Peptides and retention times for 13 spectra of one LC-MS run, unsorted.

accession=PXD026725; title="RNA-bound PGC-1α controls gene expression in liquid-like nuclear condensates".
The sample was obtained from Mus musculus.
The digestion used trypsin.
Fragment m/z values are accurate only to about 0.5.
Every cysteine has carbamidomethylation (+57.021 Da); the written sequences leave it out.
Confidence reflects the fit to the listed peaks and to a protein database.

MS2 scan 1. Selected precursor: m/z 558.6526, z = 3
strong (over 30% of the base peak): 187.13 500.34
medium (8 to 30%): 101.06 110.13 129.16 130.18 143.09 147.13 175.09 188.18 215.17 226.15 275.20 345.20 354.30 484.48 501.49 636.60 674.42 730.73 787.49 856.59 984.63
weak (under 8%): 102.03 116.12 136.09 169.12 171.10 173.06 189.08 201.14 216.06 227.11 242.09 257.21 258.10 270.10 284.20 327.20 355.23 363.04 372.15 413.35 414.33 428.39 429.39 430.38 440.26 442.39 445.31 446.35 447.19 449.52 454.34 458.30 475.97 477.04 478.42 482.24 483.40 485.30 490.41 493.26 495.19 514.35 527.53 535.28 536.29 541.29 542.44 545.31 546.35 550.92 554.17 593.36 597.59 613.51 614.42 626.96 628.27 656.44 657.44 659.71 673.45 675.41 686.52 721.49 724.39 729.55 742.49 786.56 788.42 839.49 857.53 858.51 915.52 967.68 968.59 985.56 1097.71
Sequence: TLSTSSIQNEIPKKK (99%)
Peak assignments: 129.16 is y1-H2O; 147.13 is y1; 187.13 is a2; 215.17 is b2; 257.21 is y2-H2O; 275.20 is y2; 284.20 is b3-H2O; 483.40 is y4-NH3; 500.34 is y4; 501.49 is y4 iso1; 613.51 is y5; 636.60 is y11++ or b12++; 730.73 is y13++; 742.49 is y6; 856.59 is y7; 857.53 is y7 iso1; 984.63 is y8; 985.56 is y8 iso1; 1097.71 is y9
tR = 38.2 min

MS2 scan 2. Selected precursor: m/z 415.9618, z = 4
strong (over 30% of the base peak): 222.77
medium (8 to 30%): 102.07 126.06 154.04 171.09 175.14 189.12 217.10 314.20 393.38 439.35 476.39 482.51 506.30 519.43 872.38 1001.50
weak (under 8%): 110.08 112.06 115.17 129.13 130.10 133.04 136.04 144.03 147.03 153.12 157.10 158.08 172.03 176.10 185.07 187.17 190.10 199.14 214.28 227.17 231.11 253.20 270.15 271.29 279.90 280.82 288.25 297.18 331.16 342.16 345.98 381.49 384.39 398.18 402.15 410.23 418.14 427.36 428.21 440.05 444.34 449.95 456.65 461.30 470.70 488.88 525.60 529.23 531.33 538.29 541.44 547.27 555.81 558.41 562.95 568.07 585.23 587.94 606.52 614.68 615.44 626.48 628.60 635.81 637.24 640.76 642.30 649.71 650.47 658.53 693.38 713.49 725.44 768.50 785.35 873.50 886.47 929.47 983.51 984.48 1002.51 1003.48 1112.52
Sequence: SEESSSRLPEDIRR (99%)
Peak assignments: 157.10 is y1-H2O; 175.14 is y1; 189.12 is a2; 217.10 is b2; 222.77 is y3++; 314.20 is y2-NH3; 331.16 is y2; 393.38 is y6++; 444.34 is y3; 476.39 is y12-H2O+++; 482.51 is y12+++; 785.35 is y6
tR = 28.6 min

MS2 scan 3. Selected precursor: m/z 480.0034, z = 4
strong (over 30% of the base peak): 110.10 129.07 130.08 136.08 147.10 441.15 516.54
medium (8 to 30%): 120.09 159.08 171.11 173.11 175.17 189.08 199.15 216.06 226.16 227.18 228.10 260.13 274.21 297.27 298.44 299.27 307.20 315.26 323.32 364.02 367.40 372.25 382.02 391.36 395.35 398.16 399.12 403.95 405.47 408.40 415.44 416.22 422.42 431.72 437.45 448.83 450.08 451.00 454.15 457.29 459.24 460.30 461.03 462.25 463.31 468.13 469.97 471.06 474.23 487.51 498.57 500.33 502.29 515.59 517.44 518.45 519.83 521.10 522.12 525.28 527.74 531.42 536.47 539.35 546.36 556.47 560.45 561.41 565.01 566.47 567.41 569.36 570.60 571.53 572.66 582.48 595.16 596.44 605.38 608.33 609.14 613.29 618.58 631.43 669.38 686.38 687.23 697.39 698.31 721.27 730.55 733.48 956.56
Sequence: NTVTQSASGDPEVDKKIK (99%)
Peak assignments: 129.07 is y1-H2O; 147.10 is y1; 216.06 is b2; 260.13 is y2; 315.26 is b3; 516.54 is y4; 517.44 is y4 iso1; 536.47 is y9++; 565.01 is y10++; 608.33 is y11++; 631.43 is y5 or b6; 730.55 is y6; 956.56 is y8
tR = 25.8 min

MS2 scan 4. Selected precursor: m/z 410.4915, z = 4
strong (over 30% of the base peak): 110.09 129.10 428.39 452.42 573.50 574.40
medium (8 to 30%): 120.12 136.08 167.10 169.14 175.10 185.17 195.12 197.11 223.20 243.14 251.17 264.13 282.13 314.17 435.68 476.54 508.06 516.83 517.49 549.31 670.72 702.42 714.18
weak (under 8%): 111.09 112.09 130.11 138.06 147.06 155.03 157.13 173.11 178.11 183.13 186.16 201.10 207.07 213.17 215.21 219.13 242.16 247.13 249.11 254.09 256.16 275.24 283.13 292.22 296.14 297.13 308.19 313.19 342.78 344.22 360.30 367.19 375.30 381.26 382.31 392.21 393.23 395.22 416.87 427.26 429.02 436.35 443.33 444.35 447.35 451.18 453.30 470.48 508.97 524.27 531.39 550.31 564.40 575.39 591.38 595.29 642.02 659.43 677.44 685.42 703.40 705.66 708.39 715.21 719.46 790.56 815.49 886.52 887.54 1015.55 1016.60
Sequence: VISGHLEALQFLRR (99%)
Peak assignments: 110.09 is imm H; 120.12 is imm F; 175.10 is y1; 185.17 is a2; 195.12 is b2-H2O; 213.17 is b2; 282.13 is b3-H2O; 314.17 is y2-NH3; 428.39 is y10+++; 452.42 is y7++; 476.54 is y12+++; 516.83 is y8++; 573.50 is y9++; 591.38 is y4; 670.72 is y11++; 702.42 is y5-NH3; 703.40 is y5-NH3 iso1; 714.18 is y12++; 719.46 is y5
tR = 58.3 min

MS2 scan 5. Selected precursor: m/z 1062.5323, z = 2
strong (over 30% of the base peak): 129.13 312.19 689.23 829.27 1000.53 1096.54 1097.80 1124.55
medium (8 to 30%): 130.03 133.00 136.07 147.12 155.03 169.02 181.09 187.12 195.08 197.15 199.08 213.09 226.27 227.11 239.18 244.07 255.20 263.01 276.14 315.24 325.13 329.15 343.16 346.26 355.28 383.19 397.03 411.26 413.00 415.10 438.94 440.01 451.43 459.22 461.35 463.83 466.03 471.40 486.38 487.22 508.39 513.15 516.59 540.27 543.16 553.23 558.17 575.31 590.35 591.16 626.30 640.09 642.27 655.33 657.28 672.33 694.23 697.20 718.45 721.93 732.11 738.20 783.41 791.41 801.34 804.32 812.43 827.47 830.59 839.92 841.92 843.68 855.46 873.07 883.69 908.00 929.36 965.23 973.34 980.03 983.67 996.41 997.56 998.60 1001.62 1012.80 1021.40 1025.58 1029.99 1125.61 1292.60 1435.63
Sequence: GREPSSSQPVVPVDVEDQAK (99%)
Peak assignments: 129.13 is y1-H2O; 147.12 is y1; 197.15 is b2-NH3; 315.24 is a3; 325.13 is b3-H2O; 329.15 is y3-NH3; 343.16 is b3; 346.26 is y3; 461.35 is y4; 590.35 is y5; 672.33 is y6-NH3; 689.23 is y6; 801.34 is a8; 804.32 is y7; 812.43 is b8-NH3; 829.27 is b8; 1000.53 is y9; 1001.62 is y9 iso1; 1025.58 is b10; 1124.55 is b11; 1125.61 is b11 iso1; 1435.63 is b14
tR = 43.8 min

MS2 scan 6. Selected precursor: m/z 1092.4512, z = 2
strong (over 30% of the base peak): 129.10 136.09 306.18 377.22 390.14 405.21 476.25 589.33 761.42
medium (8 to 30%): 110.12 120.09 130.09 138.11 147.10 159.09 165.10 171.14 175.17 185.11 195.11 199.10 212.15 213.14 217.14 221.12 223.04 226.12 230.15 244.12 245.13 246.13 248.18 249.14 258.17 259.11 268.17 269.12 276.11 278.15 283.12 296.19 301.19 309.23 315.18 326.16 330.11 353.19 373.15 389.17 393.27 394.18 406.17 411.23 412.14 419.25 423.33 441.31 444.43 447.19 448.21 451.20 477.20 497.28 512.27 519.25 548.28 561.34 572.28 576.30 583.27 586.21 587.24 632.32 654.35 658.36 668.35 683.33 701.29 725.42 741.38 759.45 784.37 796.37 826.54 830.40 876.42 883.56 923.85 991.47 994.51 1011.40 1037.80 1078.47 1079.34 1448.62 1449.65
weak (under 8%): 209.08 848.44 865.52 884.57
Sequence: M(ox)QNWCPSWSDDEIICAR (99%)
Peak assignments: 120.09 is a1; 159.09 is imm W; 175.17 is y1; 246.13 is y2; 248.18 is a2; 258.17 is b2-H2O; 259.11 is b2-NH3; 276.11 is b2; 373.15 is b3-NH3; 389.17 is y3-NH3; 390.14 is b3; 406.17 is y3; 519.25 is y4; 548.28 is a4; 576.30 is b4; 632.32 is y5; 761.42 is y6; 876.42 is y7; 991.47 is y8; 1078.47 is y9; 1079.34 is y9 iso1; 1448.62 is y12; 1449.65 is y12 iso1
tR = 60.4 min

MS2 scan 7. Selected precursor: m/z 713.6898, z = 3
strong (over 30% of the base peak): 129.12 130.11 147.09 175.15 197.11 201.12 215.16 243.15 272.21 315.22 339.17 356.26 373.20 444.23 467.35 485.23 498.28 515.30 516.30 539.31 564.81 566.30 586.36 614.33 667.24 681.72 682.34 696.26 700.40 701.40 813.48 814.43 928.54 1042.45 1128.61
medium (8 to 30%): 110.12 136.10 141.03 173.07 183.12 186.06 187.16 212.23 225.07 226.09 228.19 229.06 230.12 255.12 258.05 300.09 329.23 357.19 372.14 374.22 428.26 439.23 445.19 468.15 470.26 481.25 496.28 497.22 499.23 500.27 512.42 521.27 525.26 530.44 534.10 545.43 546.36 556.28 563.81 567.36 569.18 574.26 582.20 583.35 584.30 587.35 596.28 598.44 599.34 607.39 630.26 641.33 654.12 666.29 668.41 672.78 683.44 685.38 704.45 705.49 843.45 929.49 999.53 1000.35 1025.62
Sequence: EINQVQVNATNNNNAAATPR (99%)
Peak assignments: 175.15 is y1; 187.16 is y3++; 215.16 is a2; 243.15 is b2; 255.12 is y2-NH3; 272.21 is y2; 329.23 is a3; 339.17 is b3-H2O; 373.20 is y3; 444.23 is y4; 485.23 is b4; 515.30 is y5; 516.30 is y5 iso1; 556.28 is a5; 566.30 is b5-H2O; 584.30 is b5; 586.36 is y6; 587.35 is y6 iso1; 700.40 is y7; 701.40 is y7 iso1; 814.43 is y8; 928.54 is y9; 929.49 is y9 iso1; 1042.45 is y10
tR = 34.7 min

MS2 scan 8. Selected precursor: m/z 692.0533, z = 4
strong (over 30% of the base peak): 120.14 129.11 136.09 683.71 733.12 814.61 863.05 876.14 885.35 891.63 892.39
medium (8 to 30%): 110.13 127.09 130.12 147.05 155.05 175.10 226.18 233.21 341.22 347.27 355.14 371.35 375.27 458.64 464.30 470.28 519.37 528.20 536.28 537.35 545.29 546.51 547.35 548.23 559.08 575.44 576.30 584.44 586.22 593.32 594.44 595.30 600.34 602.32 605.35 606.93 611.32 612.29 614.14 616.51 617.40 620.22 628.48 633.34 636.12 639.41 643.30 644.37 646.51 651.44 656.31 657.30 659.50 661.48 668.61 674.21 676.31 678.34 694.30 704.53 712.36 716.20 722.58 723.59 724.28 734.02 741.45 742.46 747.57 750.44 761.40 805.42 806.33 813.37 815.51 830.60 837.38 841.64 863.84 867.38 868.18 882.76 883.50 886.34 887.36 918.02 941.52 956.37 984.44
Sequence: HTCEQGDGVGPYGWEFHDGRTFGR (99%)
Peak assignments: 110.13 is imm H; 120.14 is imm F; 136.09 is imm Y; 175.10 is y1; 528.20 is b4; 651.44 is b12++; 656.31 is b5; 657.30 is b5 iso1; 733.12 is y12++; 814.61 is y13++; 863.05 is y14++; 867.38 is b8-H2O; 885.35 is b8; 886.34 is b8 iso1; 891.63 is y15++; 984.44 is b9
tR = 50.5 min

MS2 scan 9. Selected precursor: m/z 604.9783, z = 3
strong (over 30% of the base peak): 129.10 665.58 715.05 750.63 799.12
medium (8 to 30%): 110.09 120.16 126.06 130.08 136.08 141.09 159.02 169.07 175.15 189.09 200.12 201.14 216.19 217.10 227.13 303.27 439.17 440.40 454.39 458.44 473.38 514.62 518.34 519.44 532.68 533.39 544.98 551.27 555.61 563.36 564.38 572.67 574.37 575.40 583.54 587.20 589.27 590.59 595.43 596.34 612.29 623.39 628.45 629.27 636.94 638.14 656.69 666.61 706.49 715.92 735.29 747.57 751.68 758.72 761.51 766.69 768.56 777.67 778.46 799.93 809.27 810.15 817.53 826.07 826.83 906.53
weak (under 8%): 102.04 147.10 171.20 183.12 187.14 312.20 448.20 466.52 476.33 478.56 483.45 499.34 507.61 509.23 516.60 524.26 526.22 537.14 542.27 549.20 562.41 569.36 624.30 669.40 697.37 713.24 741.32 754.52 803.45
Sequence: SEPAVGPLRGLGDQSSSR (99%)
Peak assignments: 175.15 is y1; 189.09 is a2; 217.10 is b2; 564.38 is y5; 636.94 is y12++; 665.58 is y13++; 715.05 is y14++; 750.63 is y15++; 799.12 is y16++; 906.53 is y9
tR = 46.3 min

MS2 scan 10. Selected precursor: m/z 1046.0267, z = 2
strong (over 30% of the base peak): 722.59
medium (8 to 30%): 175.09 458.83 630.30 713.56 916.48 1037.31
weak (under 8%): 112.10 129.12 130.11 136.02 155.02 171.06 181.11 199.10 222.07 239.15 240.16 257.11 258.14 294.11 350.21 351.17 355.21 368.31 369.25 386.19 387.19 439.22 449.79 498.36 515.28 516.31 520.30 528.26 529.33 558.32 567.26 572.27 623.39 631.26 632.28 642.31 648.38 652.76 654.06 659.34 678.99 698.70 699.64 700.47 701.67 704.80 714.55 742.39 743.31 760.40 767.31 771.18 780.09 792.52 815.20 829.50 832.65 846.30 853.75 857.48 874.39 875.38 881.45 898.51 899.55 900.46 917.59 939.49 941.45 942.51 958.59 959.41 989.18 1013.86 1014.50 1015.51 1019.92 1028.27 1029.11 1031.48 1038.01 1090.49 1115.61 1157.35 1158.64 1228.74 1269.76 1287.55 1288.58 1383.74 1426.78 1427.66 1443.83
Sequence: QKEFDPTITDGSLSGPSRR (99%)
Peak assignments: 175.09 is y1; 239.15 is b2-H2O; 369.25 is b3-NH3; 386.19 is b3; 458.83 is y9++; 630.30 is b5-H2O; 642.31 is y6-NH3; 648.38 is b5; 713.56 is y14-H2O++; 722.59 is y14++; 829.50 is b7-NH3; 898.51 is y9-H2O; 899.55 is y9-NH3; 900.46 is y9-NH3 iso1; 916.48 is y9; 917.59 is y9 iso1; 1014.50 is y10-NH3; 1015.51 is y10-NH3 iso1; 1037.31 is parent-H2O++; 1115.61 is y11-NH3; 1426.78 is y14-NH3; 1427.66 is y14-NH3 iso1; 1443.83 is y14
tR = 42.5 min

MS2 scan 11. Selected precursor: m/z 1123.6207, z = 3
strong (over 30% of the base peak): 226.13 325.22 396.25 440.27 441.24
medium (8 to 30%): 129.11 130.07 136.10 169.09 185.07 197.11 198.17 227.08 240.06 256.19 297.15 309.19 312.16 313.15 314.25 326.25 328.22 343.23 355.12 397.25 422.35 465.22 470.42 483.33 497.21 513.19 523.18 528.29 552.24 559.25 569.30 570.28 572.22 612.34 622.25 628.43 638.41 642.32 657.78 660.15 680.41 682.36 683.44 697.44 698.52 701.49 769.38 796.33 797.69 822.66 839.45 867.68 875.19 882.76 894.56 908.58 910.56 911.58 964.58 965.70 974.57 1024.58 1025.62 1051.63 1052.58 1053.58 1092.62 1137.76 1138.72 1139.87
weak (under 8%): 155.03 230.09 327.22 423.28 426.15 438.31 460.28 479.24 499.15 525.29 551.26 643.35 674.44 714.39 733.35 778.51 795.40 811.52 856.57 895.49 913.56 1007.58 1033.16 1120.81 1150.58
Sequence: ALAANKQTILIPQVAYTYSATVSPAVQEPPVK (99%)
Peak assignments: 129.11 is y1-H2O; 136.10 is imm Y; 185.07 is b2; 256.19 is b3; 309.19 is b4-H2O; 325.22 is y3-H2O; 327.22 is b4; 343.23 is y3; 440.27 is y4; 569.30 is y5 or b6; 680.41 is b7-NH3 or y6-NH3; 697.44 is y6 or b7; 778.51 is y7-H2O; 796.33 is y7; 911.58 is b9; 964.58 is y9; 965.70 is y9 iso1; 1007.58 is b10-NH3; 1024.58 is b10; 1051.63 is y10; 1137.76 is b11
tR = 63.6 min

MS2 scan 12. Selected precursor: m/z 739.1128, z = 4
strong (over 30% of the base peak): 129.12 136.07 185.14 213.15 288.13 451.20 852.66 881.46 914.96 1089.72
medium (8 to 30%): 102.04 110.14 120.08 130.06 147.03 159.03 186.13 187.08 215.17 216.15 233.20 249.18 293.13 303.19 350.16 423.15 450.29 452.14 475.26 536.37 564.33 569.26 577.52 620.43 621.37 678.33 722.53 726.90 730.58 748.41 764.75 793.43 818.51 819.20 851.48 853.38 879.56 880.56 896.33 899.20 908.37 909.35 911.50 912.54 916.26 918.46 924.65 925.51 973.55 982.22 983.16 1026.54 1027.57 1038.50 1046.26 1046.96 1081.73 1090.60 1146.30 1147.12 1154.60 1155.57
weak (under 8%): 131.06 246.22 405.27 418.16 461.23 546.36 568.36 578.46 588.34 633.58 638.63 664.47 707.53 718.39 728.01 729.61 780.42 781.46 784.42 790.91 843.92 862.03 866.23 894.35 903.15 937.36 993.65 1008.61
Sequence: VLTGEYISKDGSPYCEKDYQGLFGVK (99%)
Peak assignments: 120.08 is imm F; 129.12 is y1-H2O; 136.07 is imm Y; 147.03 is y1; 185.14 is a2; 213.15 is b2; 246.22 is y2; 303.19 is y3; 450.29 is y4; 546.36 is y5-NH3; 620.43 is y6; 621.37 is y6 iso1; 722.53 is y12++; 748.41 is y7; 852.66 is y14++; 911.50 is y8; 924.65 is y16++; 982.22 is y17++; 1008.61 is y9-H2O; 1026.54 is y9; 1027.57 is y9 iso1; 1046.26 is y18++; 1089.72 is y19++; 1146.30 is y20++; 1154.60 is y10; 1155.57 is y10 iso1
tR = 58.4 min

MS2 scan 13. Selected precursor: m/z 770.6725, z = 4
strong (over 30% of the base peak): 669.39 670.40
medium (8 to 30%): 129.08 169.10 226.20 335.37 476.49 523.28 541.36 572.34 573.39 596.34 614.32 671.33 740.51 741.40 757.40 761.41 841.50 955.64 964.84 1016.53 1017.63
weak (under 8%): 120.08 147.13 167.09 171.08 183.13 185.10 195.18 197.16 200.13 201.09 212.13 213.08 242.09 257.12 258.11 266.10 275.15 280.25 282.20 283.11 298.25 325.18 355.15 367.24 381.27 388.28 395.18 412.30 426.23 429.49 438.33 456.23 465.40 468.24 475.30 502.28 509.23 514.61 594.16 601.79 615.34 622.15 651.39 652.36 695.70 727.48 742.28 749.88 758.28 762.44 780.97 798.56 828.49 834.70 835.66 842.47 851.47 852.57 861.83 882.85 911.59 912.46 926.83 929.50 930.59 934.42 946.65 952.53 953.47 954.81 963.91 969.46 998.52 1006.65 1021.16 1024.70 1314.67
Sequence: TSAPKEFPASPSIKPVTTSLAQTAPPSLQK (99%)
Peak assignments: 120.08 is imm F; 129.08 is y1-H2O; 147.13 is y1; 171.08 is b2-H2O; 242.09 is b3-H2O; 258.11 is y2-NH3; 275.15 is y2; 335.37 is y6++; 388.28 is y3; 468.24 is b5-NH3; 475.30 is y4; 572.34 is y5; 573.39 is y5 iso1; 596.34 is b6-H2O; 614.32 is b6; 615.34 is b6 iso1; 651.39 is y6-H2O; 669.39 is y6; 670.40 is y6 iso1; 740.51 is y7; 741.40 is y7 iso1; 761.41 is b7; 841.50 is y8; 842.47 is y8 iso1; 929.50 is b9; 930.59 is b9 iso1; 952.53 is y9-NH3; 964.84 is y28+++; 969.46 is y9; 998.52 is b10-H2O; 1016.53 is b10
tR = 57.0 min